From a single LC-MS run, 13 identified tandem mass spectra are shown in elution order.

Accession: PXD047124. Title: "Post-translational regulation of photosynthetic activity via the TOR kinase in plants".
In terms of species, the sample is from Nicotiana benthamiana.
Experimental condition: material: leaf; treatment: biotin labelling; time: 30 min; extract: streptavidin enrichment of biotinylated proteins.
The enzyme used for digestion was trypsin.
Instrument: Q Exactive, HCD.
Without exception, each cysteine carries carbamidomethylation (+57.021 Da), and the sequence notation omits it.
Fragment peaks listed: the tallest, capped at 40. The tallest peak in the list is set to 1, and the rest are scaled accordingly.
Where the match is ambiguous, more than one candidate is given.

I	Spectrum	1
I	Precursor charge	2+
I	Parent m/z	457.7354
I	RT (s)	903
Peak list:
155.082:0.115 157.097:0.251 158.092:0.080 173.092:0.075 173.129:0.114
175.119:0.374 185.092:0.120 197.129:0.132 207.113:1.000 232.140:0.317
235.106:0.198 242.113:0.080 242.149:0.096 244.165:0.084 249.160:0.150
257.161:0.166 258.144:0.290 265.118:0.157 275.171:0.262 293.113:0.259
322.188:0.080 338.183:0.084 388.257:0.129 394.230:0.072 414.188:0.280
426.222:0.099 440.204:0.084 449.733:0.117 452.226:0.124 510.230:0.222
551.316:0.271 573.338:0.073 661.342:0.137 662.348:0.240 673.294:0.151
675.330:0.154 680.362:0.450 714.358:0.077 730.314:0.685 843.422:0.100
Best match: AYEYIQK
Probability correct: 99%
Also possible: n/a
Error: +1.9 ppm
Order not fixed by the main ion series: Q6-K7
Annotation: 275.171 [y2+] | 388.257 [y3+] | 551.316 [y4+] | 680.362 [y5+] | 843.422 [y6+] | 235.106 [b2+] | 257.161 [y2-H2O+] | 258.144 [y2-NH3+] | 662.348 [y5-H2O+] | 207.113 [a2+]
Probably mixed in: SPGYYDGR, charge 2, m/z 457.71; its peaks: 175.119 [y1+] | 185.092 [b2+] | 232.140 [y2+] | 242.113 [b3+] | 510.230 [y4+] | 673.294 [y5+] | 730.314 [y6+]

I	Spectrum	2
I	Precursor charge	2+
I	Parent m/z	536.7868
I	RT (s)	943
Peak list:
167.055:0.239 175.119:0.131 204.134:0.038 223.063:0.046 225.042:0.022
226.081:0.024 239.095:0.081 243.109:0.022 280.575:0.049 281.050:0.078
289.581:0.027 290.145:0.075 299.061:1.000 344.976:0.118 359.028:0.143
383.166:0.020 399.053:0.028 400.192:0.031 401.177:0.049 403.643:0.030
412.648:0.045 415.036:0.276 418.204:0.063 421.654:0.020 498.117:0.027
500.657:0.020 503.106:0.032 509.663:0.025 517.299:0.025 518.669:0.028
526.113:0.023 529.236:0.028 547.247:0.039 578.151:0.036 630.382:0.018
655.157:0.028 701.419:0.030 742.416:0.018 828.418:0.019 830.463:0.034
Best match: NQEAIAEAVK
Probability correct: 90%
Also possible: n/a
Error: +2.8 ppm
Order not fixed by the main ion series: N1-Q2, A6-K10
Annotation: 517.299 [y5+] | 630.382 [y6+] | 701.419 [y7+] | 830.463 [y8+] | 243.109 [b2+] | 226.081 [b2-NH3+]

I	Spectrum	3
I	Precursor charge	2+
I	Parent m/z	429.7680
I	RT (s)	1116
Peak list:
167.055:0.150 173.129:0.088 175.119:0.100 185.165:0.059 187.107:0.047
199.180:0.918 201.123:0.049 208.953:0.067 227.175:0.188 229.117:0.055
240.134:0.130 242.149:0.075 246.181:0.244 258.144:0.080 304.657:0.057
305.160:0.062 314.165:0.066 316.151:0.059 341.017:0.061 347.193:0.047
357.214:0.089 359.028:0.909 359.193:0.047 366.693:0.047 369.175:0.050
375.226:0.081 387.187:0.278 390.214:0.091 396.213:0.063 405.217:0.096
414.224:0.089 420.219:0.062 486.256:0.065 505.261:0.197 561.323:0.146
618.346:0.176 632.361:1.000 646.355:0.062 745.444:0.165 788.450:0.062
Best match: LIASVEVK
Probability correct: 98%
Also possible: n/a
Error: -0.9 ppm
Order not fixed by the main ion series: S4-V5, V7-K8
Annotation: 246.181 [y2+] | 375.226 [y3+] | 561.323 [y5+] | 632.361 [y6+] | 745.444 [y7+] | 227.175 [b2+] | 357.214 [y3-H2O+] | 199.180 [a2+] | 187.107 [internal SV] | 201.123 [internal VE-CO] | 229.117 [internal VE] | 240.134 [internal ASV-H2O] | 258.144 [internal ASV] | 316.151 [internal SVE] | 387.187 [internal ASVE]

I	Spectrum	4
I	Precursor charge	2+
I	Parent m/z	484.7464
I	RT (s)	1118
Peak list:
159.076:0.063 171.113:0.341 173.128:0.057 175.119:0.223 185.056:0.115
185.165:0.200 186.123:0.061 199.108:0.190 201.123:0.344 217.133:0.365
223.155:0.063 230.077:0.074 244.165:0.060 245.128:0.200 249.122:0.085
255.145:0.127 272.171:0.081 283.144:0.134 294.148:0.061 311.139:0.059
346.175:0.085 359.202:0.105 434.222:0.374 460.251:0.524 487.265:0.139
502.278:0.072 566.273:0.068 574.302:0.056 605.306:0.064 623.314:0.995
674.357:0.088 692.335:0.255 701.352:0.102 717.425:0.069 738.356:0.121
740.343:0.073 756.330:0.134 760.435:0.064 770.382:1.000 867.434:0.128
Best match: TPFYTSPR
Probability correct: 99%
Also possible: n/a
Error: +2.0 ppm
Order not fixed by the main ion series: none
Annotation: 175.119 [y1+] | 272.171 [y2+] | 359.202 [y3+] | 460.251 [y4+] | 623.314 [y5+] | 770.382 [y6+] | 867.434 [y7+] | 434.222 [y7++] | 199.108 [b2+] | 346.175 [b3+] | 255.145 [y2-NH3+] | 605.306 [y5-H2O+] | 171.113 [a2+] | 217.133 [internal PF-CO] | 245.128 [internal PF] | 283.144 [internal FY-CO] | 311.139 [internal FY]

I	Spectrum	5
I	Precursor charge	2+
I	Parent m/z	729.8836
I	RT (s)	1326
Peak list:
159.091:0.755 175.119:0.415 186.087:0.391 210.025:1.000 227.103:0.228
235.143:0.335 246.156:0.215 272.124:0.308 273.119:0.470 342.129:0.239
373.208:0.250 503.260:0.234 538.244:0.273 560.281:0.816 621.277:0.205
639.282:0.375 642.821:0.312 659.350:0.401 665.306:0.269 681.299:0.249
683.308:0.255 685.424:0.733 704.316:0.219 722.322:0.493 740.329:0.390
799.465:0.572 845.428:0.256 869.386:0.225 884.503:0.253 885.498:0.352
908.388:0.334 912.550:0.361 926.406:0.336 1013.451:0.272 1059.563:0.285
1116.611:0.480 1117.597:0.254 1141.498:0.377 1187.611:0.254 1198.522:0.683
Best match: AAEAGM[Oxidation]INPSLAVAK
Probability correct: 90%
Also possible: n/a
Error: -1.5 ppm
Order not fixed by the main ion series: A1-E3, G5-M6, P9-K15
Annotation: 685.424 [y7+] | 799.465 [y8+] | 912.550 [y9+] | 1116.611 [y11+] | 272.124 [b3+]

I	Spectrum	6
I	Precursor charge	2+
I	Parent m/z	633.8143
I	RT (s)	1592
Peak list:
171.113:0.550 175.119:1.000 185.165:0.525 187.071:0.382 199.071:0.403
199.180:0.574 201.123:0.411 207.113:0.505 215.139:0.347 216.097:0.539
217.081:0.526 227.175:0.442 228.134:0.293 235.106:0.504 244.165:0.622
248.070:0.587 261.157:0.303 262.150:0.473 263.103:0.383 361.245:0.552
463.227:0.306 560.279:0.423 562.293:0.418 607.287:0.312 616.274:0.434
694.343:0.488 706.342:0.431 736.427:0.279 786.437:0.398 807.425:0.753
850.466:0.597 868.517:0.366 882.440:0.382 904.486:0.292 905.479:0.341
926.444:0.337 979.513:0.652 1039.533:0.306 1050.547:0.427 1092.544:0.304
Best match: SSGDILFDTSPK
Probability correct: 90%
Also possible: n/a
Error: +0.1 ppm
Order not fixed by the main ion series: G3-I5, F7-S10, P11-K12
Annotation: 244.165 [y2+] | 694.343 [y6+] | 807.425 [y7+] | 1092.544 [y10+]

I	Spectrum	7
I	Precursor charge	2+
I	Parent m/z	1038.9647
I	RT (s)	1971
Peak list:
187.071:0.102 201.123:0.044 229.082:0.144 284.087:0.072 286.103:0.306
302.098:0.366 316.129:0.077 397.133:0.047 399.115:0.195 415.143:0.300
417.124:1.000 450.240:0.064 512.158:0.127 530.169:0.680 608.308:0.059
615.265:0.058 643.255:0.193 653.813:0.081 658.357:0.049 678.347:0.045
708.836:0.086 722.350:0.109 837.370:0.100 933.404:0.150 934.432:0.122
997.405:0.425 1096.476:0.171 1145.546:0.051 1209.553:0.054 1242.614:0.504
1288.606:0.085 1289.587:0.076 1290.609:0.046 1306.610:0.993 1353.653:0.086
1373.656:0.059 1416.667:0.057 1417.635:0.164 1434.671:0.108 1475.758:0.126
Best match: [Acetyl]-ADGEDIQPLVCDNGTGM[Oxidation]VK
Probability correct: 99%
Also possible: n/a
Error: +0.4 ppm
Order not fixed by the main ion series: A1-D2, G14-T15, G16-K19
Annotation: 450.240 [y4+] | 608.308 [y6+] | 722.350 [y7+] | 837.370 [y8+] | 997.405 [y9+] | 1096.476 [y10+] | 1209.553 [y11+] | 1306.610 [y12+] | 653.813 [y12++] | 1434.671 [y13+] | 229.082 [b2+] | 286.103 [b3+] | 415.143 [b4+] | 530.169 [b5+] | 643.255 [b6+] | 933.404 [y9-CH4SO+] | 1242.614 [y12-CH4SO+] | 1288.606 [y12-H2O+] | 1289.587 [y12-NH3+] | 1416.667 [y13-H2O+] | 1417.635 [y13-NH3+] | 708.836 [y13-H2O++] | 397.133 [b4-H2O+] | 512.158 [b5-H2O+] | 615.265 [a6+] | 187.071 [internal GE] | 284.087 [internal DGE-H2O] | 302.098 [internal DGE] | 417.124 [internal DGED]

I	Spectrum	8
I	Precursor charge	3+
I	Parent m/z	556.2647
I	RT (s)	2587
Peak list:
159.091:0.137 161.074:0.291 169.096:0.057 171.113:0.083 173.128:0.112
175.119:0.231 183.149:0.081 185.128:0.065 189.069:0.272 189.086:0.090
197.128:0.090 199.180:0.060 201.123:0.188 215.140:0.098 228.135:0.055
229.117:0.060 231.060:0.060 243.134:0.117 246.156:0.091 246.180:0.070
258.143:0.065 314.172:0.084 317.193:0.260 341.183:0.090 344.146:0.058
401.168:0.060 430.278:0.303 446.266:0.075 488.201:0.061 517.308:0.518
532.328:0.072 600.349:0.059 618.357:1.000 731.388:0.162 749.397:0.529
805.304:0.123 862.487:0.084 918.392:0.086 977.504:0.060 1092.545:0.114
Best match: GMESGIDDIMTSLAAR
Probability correct: 99%
Also possible: n/a
Error: +1.2 ppm
Order not fixed by the main ion series: G1-M2, E3-I6
Annotation: 175.119 [y1+] | 246.156 [y2+] | 317.193 [y3+] | 430.278 [y4+] | 517.308 [y5+] | 618.357 [y6+] | 749.397 [y7+] | 862.487 [y8+] | 977.504 [y9+] | 1092.545 [y10+] | 189.069 [b2+] | 805.304 [b8+] | 918.392 [b9+] | 600.349 [y6-H2O+] | 731.388 [y7-H2O+] | 161.074 [a2+] | 171.113 [internal GI] | 173.128 [internal SL-CO] | 185.128 [internal LA] | 189.086 [internal TS] | 201.123 [internal SL] | 229.117 [internal ID] | 231.060 [internal DD] | 258.143 [internal SGI] | 344.146 [internal IDD] | 401.168 [internal GIDD]

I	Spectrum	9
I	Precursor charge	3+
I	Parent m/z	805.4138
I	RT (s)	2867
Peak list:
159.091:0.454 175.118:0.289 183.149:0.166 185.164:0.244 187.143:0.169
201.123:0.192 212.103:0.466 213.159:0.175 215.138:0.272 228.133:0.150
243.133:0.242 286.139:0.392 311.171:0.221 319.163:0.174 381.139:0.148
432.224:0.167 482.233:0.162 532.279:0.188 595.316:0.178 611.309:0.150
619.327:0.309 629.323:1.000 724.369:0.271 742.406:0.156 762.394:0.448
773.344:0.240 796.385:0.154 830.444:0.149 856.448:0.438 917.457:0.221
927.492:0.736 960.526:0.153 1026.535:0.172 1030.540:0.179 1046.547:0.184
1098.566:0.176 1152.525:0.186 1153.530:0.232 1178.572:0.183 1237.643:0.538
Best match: LGDIEEFILM[Oxidation]PNVANLPNVGDK
Probability correct: 90%
Also possible: n/a
Error: -0.1 ppm
Order not fixed by the main ion series: L1-D3, I4-I8, P11-V13, P17-V19, G20-K22
Annotation: 319.163 [y3+] | 629.323 [y6+] | 742.406 [y7+] | 856.448 [y8+] | 927.492 [y9+] | 1237.643 [y12+] | 619.327 [y12++] | 286.139 [b3+] | 917.457 [b8+] | 1030.540 [b9+] | 611.309 [y6-H2O+] | 212.103 [internal PN] | 215.138 [internal IE-CO] | 228.133 [internal NL] | 243.133 [internal IE] | 311.171 [internal PNV]

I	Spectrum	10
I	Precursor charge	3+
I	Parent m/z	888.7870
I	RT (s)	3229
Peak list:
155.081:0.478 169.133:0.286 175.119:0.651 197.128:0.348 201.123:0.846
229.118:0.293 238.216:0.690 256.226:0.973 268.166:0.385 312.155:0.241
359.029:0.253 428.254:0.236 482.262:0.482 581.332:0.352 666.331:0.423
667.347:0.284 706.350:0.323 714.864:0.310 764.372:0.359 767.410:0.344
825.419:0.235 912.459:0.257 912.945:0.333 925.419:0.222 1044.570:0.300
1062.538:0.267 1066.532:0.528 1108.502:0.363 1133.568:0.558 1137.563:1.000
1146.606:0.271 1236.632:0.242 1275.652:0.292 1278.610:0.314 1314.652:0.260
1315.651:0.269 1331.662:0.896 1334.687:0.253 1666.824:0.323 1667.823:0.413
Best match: GPLENLLDHLDNPVANNAWVYATK
Probability correct: 90%
Also possible: n/a
Error: +1.8 ppm
Order not fixed by the main ion series: G1-P2, E4-N12, N16-A18, Y21-K24
Annotation: 482.262 [y4+] | 581.332 [y5+] | 767.410 [y6+] | 1066.532 [y9+] | 1137.563 [y10+] | 1236.632 [y11+] | 667.347 [y12++] | 155.081 [b2+] | 268.166 [b3+] | 1331.662 [b12+] | 666.331 [b12++] | 714.864 [b13++] | 1314.652 [b12-NH3+] | 706.350 [b13-NH3++] | 1315.651 [b12-NH3+ M+1]

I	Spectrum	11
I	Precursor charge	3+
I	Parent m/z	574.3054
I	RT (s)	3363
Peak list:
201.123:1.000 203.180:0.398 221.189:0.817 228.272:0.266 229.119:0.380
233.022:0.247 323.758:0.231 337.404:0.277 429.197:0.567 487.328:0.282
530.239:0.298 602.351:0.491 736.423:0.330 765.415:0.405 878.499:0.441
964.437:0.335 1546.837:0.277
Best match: DLEAVESVLYDIAGVK
Probability correct: 90%
Also possible: n/a
Error: +0.7 ppm
Order not fixed by the main ion series: D1-L2, E3-A4, V5-V8, I12-K16
Annotation: 487.328 [y5+] | 602.351 [y6+] | 765.415 [y7+] | 878.499 [y8+] | 229.119 [b2+] | 429.197 [b4+] | 201.123 [a2+]

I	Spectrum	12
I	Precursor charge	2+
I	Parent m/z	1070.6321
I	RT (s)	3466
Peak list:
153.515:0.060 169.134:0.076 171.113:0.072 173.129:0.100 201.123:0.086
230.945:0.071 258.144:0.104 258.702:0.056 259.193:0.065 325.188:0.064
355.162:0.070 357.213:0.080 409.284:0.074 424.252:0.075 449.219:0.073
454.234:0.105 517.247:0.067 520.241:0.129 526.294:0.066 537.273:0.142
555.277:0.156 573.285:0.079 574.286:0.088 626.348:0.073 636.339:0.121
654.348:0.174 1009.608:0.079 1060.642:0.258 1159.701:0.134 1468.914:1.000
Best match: SLGVDTVPVLVGPVSFLLLSK
Probability correct: 90%
Also possible: n/a
Error: -2.7 ppm
Order not fixed by the main ion series: S1-L2, D5-T6, P8-L10, G12-K21
Annotation: 1060.642 [y10+] | 1159.701 [y11+] | 1468.914 [y14+] | 201.123 [b2+] | 258.144 [b3+] | 357.213 [b4+] | 573.285 [b6+] | 454.234 [b5-H2O+] | 555.277 [b6-H2O+] | 654.348 [b7-H2O+] | 173.129 [a2+] | 171.113 [internal LG]

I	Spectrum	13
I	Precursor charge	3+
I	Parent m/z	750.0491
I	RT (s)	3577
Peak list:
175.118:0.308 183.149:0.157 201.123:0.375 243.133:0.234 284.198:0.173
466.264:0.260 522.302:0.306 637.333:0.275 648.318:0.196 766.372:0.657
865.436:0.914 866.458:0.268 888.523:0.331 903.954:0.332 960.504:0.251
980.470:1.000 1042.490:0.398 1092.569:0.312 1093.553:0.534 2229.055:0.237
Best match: ISVGIEDVNDLIDDLDYALR
Probability correct: 90%
Also possible: n/a
Error: -0.7 ppm
Order not fixed by the main ion series: I1-S2, V3-D10, D14-L15, Y17-L19
Annotation: 175.118 [y1+] | 522.302 [y4+] | 637.333 [y5+] | 865.436 [y7+] | 980.470 [y8+] | 1093.553 [y9+] | 201.123 [b2+] | 1042.490 [b10+] | 243.133 [internal IE]